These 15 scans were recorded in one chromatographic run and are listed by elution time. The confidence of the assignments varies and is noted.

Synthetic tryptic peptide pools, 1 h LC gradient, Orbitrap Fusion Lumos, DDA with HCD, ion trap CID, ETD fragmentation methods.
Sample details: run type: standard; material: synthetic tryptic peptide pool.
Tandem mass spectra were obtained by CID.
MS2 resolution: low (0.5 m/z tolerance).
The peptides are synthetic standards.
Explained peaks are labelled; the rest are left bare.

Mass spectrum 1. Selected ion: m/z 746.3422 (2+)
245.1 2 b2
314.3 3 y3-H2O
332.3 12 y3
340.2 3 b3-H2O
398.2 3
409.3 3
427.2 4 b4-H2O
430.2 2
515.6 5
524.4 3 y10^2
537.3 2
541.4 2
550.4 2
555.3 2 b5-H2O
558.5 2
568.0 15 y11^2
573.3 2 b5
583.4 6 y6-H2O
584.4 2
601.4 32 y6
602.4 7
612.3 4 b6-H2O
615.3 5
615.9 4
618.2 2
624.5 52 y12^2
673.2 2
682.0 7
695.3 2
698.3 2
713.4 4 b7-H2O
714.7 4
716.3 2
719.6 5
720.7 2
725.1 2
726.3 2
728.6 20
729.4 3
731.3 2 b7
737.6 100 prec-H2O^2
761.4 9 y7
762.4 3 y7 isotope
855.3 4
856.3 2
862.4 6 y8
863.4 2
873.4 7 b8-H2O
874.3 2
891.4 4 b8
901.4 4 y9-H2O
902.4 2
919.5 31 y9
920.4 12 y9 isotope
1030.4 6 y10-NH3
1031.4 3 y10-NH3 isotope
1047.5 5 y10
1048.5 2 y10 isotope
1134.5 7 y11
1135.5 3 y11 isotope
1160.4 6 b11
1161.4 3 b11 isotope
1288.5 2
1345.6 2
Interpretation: EDLSQGTC(+57.02)PGDKGK
Probability: 99%
Other candidates: -
Modifications: carbamidomethylation on C8; Chemical formula: C59H98N18O25S

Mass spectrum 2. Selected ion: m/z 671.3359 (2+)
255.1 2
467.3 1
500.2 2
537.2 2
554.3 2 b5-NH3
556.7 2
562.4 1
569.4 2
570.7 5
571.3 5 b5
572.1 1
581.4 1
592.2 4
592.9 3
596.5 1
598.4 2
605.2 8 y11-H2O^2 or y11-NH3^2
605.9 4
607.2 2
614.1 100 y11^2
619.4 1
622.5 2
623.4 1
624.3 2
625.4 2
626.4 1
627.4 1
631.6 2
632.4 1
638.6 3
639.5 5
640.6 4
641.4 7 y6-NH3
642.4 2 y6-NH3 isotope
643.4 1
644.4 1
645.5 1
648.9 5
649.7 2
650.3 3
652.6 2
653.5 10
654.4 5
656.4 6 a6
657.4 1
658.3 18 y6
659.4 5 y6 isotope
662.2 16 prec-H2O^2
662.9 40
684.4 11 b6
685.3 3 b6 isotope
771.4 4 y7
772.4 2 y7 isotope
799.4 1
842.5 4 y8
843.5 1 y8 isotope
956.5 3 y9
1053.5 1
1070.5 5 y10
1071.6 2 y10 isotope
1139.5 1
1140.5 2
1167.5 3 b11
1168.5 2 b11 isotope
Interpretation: DRNNALPSNNAR
Probability: 99%
Other candidates: -
Modifications: none; Chemical formula: C52H88N22O20; Termini: one end was not made by the enzyme

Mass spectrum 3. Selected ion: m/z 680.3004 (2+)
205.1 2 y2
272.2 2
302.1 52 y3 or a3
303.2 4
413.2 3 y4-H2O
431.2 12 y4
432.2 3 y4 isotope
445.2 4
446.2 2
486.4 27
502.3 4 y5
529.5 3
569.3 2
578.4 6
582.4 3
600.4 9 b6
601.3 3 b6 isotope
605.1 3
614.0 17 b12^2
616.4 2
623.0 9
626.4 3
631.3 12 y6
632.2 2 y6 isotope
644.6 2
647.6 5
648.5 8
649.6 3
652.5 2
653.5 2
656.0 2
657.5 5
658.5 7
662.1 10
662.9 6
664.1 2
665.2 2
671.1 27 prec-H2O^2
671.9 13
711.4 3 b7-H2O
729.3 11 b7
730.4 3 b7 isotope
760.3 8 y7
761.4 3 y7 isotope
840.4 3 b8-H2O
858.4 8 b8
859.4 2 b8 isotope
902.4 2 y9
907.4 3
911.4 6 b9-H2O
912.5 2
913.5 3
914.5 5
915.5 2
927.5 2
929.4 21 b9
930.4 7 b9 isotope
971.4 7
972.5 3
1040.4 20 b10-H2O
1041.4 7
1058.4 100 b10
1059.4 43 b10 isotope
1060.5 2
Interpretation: EAEKAAEEAEPAD
Probability: 99%
Other candidates: -
Modifications: none; Chemical formula: C55H86N14O26; Termini: one end was not made by the enzyme

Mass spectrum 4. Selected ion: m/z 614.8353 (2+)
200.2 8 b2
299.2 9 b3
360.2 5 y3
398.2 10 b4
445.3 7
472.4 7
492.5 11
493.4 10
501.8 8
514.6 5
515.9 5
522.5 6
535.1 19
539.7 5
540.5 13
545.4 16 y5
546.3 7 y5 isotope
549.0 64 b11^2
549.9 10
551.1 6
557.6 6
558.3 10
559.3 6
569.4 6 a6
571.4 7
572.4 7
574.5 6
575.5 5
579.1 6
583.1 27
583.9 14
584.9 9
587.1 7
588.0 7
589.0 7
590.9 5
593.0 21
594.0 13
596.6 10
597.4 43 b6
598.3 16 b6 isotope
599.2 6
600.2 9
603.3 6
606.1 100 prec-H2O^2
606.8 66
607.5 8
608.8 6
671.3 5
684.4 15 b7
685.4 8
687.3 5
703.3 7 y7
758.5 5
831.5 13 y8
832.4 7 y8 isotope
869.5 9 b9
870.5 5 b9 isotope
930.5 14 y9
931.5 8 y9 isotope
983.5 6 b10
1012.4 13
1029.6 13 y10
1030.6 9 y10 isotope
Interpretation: AQVVKASGQNLN
Probability: 99%
Other candidates: -
Modifications: none; Chemical formula: C51H89N17O18; Termini: one end was not made by the enzyme

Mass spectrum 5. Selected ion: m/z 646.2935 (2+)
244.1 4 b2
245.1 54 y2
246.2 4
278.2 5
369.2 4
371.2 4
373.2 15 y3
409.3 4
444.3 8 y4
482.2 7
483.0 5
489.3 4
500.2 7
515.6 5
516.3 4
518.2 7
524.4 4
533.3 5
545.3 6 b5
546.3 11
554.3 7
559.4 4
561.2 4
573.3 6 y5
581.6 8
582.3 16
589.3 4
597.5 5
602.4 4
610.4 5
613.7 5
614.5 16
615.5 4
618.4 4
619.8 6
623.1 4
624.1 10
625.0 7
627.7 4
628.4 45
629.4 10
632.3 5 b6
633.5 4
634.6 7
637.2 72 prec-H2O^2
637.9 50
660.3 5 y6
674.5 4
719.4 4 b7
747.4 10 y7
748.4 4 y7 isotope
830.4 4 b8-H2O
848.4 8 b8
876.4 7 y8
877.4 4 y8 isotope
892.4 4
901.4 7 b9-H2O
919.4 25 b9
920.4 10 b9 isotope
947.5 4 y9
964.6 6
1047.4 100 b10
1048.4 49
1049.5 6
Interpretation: GWTAESSEAKPE
Probability: 99%
Other candidates: -
Modifications: none; Chemical formula: C55H82N14O22; Termini: one end was not made by the enzyme

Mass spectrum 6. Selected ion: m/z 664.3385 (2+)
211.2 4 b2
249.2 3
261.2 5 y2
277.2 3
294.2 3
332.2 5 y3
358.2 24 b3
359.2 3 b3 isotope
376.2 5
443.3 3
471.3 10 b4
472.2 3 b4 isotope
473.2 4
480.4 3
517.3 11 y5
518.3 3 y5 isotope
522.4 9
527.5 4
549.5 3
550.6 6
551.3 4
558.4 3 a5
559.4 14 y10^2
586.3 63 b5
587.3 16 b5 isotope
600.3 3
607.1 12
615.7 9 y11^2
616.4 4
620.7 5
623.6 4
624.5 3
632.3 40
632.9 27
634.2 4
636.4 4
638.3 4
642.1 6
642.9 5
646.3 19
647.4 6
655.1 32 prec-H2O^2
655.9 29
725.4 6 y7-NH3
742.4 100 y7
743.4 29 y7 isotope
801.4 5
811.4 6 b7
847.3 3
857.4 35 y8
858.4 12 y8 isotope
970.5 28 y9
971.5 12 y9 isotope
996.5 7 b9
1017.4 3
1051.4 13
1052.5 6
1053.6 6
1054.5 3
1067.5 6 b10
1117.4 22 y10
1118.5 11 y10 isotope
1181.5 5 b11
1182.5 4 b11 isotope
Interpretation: PLM(+15.99)IDPQGQANK
Probability: 99%
Other candidates: -
Modifications: oxidation on M3; Chemical formula: C56H94N16O19S; Termini: one end was not made by the enzyme

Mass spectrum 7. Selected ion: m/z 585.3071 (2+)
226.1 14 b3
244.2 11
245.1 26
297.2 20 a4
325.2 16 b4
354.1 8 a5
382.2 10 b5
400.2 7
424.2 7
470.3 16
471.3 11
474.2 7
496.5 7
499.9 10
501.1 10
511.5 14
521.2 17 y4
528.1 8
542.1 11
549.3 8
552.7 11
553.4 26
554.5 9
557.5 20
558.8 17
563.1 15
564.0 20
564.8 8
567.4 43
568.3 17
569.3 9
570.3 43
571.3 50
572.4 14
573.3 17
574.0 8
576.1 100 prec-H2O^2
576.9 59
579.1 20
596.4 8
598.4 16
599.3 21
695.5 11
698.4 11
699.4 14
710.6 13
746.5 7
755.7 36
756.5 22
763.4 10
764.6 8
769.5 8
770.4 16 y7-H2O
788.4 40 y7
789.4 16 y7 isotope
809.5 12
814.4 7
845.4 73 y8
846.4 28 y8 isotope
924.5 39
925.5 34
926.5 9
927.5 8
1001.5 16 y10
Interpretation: PAGVGPGLSVC(+57.02)R
Probability: 45%
Other candidates: -

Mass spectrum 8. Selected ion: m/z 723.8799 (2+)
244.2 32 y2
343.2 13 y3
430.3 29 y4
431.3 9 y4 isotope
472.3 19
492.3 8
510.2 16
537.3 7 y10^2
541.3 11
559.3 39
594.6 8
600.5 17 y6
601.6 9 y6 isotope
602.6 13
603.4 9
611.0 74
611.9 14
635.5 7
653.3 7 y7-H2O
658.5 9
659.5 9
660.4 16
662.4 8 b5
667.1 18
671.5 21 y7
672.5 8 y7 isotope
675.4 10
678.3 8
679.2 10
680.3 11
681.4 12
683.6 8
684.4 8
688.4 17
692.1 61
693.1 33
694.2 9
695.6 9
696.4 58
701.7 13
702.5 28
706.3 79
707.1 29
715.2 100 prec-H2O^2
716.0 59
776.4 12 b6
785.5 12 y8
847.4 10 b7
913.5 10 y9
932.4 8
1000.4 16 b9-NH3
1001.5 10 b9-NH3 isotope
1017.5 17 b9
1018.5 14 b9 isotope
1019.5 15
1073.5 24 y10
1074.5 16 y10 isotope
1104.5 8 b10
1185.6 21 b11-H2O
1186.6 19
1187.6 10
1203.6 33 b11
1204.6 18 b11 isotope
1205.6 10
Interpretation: LM(+15.99)IC(+57.02)QNAGISVPK
Probability: 99%
Other candidates: -
Modifications: oxidation on M2 and carbamidomethylation on C4; Chemical formula: C61H107N17O19S2; Termini: one end was not made by the enzyme

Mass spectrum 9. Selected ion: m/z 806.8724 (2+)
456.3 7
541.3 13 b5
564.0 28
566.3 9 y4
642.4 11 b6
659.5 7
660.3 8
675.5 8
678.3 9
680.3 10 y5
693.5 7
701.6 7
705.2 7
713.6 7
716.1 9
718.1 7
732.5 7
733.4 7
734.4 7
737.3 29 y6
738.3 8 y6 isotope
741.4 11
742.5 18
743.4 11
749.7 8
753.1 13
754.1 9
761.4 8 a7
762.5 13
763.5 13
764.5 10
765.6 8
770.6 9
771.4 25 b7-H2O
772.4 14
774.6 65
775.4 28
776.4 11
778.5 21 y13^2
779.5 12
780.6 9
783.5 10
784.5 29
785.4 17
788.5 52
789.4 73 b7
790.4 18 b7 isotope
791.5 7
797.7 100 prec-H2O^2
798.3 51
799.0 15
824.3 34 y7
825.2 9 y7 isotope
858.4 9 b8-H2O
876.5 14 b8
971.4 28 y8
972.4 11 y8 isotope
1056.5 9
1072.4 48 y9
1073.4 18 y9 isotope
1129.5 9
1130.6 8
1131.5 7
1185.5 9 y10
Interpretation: GEQLLTFSGNNM(+31.99)NR
Probability: 85%
Other candidates: -
Modifications: dioxidation on M12; Chemical formula: C65H105N21O25S

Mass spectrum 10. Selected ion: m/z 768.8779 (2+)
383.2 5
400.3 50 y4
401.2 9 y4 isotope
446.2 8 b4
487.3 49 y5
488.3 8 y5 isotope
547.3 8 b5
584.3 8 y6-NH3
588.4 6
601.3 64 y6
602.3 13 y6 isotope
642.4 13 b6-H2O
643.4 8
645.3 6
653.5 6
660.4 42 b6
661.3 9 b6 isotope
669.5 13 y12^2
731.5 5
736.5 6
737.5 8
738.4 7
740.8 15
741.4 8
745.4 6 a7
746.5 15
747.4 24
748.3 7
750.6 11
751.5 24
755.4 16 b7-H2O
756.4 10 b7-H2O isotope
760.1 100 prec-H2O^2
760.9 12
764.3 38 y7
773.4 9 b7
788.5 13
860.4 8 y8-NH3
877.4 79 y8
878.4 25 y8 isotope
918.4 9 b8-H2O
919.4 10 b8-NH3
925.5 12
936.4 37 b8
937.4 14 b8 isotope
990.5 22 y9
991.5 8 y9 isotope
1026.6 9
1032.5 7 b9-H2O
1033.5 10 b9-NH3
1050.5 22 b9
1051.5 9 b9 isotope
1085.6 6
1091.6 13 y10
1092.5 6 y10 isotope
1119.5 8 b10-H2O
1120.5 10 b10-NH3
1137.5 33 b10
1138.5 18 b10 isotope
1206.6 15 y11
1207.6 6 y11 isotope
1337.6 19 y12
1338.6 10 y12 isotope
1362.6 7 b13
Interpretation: AQMDTLLYNSPGAR
Probability: 99%
Other candidates: -
Modifications: none; Chemical formula: C65H105N19O22S

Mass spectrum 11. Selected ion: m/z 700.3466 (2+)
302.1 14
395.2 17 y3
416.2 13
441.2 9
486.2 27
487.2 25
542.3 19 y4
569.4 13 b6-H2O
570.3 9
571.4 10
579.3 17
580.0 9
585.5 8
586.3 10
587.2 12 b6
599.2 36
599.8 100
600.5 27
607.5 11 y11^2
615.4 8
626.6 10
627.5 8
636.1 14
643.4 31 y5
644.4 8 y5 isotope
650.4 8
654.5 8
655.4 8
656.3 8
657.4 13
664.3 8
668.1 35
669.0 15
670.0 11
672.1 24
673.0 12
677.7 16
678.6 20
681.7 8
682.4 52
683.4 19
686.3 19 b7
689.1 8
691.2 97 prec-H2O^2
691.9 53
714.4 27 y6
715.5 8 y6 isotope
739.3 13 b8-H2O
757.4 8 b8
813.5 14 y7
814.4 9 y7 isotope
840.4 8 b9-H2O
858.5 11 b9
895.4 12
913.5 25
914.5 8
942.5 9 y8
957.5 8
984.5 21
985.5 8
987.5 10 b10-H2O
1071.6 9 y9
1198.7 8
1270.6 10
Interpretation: SVAAEEVATFYGR
Probability: 99%
Other candidates: -
Modifications: none; Chemical formula: C62H94N16O21; Termini: one end was not made by the enzyme

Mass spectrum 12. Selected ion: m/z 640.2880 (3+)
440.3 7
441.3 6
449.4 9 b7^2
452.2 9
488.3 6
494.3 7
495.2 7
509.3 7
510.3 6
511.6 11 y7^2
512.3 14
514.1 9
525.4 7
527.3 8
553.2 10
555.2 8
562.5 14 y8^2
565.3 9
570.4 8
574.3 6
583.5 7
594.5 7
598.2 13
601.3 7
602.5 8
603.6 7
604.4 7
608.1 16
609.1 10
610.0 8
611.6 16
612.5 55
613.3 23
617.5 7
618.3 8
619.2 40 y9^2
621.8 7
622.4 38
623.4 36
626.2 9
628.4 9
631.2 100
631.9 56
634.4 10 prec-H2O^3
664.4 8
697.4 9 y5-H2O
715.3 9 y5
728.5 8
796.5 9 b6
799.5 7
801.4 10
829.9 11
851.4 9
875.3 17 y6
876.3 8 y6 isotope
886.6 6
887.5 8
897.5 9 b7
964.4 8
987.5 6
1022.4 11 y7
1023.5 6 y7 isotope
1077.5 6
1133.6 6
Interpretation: MLM(+31.99)KFLTFC(+57.02)M(+15.99)EYEK
Probability: 20%
Other candidates: M(+31.99)LMKFLTFC(+57.02)M(+15.99)EYEK 10%
Too few site-determining ions to place the modification firmly.

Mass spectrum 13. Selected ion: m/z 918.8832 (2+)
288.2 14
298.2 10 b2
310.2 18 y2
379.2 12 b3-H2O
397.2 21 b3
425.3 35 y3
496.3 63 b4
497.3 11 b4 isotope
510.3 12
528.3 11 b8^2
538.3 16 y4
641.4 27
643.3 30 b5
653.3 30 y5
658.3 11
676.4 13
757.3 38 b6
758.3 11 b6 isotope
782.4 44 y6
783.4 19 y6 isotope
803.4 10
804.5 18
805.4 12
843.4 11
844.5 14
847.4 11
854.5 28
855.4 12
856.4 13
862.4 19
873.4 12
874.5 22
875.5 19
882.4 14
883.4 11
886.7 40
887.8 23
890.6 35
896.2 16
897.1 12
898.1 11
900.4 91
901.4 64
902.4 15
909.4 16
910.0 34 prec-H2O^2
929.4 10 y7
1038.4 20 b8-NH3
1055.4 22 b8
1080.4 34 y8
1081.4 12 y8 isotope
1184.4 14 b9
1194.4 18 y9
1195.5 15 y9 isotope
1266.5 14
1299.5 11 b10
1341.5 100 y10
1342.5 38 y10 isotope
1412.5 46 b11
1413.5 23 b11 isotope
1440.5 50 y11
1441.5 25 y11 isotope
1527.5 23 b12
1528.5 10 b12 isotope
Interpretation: HC(+57.02)VVFNC(+47.98)FEDLDYK
Probability: 90%
Other candidates: -
Modifications: carbamidomethylation on C2 and trioxidation on C7; Chemical formula: C80H113N19O27S2

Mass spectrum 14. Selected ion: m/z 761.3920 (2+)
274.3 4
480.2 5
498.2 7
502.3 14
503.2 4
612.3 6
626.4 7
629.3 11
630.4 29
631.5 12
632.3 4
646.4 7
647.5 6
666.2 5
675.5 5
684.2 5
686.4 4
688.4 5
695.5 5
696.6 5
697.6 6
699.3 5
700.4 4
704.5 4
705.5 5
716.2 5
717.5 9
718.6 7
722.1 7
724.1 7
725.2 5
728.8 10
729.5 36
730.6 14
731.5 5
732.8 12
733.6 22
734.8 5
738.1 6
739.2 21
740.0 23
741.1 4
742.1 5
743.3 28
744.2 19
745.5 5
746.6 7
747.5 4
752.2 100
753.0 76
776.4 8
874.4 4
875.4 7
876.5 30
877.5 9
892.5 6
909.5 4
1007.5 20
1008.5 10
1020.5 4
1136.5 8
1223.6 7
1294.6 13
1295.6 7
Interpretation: unidentified

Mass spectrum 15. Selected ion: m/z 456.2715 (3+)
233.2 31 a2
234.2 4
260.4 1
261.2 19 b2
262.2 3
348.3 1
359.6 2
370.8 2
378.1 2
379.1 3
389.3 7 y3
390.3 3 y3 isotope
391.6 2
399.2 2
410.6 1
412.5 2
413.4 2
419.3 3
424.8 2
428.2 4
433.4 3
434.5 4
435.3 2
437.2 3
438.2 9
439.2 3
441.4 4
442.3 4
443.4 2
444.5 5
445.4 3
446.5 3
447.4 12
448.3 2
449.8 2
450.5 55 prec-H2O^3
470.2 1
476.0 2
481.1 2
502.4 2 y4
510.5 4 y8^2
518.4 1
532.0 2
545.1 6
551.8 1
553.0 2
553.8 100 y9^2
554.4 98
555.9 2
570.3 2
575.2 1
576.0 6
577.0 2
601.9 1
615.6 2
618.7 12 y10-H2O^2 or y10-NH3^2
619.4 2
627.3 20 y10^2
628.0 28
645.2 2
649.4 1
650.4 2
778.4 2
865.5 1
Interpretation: LFSIKEFILEK
Probability: 98%
Other candidates: -
Modifications: none; Chemical formula: C67H107N13O17; Termini: one end was not made by the enzyme